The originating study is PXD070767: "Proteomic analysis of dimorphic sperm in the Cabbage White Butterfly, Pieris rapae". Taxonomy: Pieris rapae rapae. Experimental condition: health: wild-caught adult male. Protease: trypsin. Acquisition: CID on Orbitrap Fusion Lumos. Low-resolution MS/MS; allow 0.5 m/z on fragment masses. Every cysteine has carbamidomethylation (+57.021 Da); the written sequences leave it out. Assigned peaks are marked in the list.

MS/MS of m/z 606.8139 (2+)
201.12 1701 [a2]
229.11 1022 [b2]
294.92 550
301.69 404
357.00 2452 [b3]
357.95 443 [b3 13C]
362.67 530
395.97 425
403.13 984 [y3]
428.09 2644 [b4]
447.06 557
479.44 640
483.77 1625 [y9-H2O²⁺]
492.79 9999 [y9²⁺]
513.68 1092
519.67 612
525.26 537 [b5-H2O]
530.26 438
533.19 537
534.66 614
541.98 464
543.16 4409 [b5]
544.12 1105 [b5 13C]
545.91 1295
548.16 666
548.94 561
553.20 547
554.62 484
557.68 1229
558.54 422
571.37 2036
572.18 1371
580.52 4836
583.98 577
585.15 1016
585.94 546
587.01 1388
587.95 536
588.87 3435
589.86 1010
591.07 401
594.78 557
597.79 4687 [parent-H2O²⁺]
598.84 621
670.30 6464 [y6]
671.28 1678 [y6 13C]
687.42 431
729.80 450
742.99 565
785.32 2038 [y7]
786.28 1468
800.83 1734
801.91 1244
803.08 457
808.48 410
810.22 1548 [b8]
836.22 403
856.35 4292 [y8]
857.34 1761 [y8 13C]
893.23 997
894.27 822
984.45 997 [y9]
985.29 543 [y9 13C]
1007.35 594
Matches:
- DIQADPAVDLR	99%
Molecular formula: C51H85N15O19
Calculated mass: 1211.6146 Da
Precursor mass error: -1.1 ppm
Explained intensity: 56%
Backbone bonds with an ion: 5 of 10
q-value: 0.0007